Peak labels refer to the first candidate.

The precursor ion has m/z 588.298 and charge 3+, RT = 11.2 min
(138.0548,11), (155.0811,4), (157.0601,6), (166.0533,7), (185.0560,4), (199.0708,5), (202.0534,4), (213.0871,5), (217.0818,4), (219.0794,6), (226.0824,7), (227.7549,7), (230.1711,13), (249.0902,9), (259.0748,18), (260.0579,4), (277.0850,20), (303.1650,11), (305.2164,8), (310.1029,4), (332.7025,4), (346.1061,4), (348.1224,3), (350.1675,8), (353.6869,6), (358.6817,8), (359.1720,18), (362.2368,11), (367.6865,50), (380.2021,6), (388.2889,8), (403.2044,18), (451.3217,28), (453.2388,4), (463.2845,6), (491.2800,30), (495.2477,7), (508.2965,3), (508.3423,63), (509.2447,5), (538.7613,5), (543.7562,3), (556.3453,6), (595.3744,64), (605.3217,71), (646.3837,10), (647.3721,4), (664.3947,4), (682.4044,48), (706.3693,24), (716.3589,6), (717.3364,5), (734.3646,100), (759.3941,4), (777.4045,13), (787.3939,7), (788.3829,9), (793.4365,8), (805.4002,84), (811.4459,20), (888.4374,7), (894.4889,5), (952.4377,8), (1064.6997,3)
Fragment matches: 451.3217: y1 +K[+304.2071], 508.3423: y2 +G, 595.3744: y3 +S, 682.4044: y4 +S, 811.4459: y5 +E, 362.2368: b1 +[+304.2071]-G, 491.2800: b2 +E, 605.3217: b3 +N, 734.3646: b4 +E, 805.4002: b5 +A, 952.4377: b6 +M[+15.9949], 664.3947: y4-H2O, 332.7025: y4-H2O^2+, 793.4365: y5-H2O, 894.4889: y6-CH4SO, 716.3589: b4-H2O, 717.3364: b4-NH3, 787.3939: b5-H2O, 788.3829: b5-NH3, 888.4374: b6-CH4SO, 463.2845: a2, 706.3693: a4, 777.4045: a5, 199.0708: internal ES-H2O, 217.0818: internal ES, 219.0794: internal AM[+15.9949], 249.0902: internal M[+15.9949]E-CO, 259.0748: internal M[+15.9949]E-H2O, 277.0850: internal M[+15.9949]E, 348.1224: internal EAM[+15.9949], 305.2164: intact tag
Top hit: [+304.2071]-GENEAM[+15.9949]ESSGK[+304.2071]
Confidence: 99%
PTMs: a TMTpro tag on the N-terminus, oxidation on M6 and a TMTpro tag on K11 | Chemical formula: C59[13C]14H121N15[15N]4O28S | Theoretical neutral mass: 1761.8700 Da | Matched intensity: 72% | Bonds covered: 10 of 10 | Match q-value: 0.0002 | Protein's organism: Homo sapiens | Measured neutral mass: 1761.872 Da

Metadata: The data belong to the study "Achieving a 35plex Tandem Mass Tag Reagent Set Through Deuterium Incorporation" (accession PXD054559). The biological source of the sample is Homo sapiens. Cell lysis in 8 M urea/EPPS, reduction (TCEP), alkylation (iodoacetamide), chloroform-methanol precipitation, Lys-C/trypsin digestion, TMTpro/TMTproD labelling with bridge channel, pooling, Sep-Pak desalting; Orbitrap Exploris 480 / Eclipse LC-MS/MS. Sample details: material: cells. The protease used was trypsin. Fragmentation technique: HCD.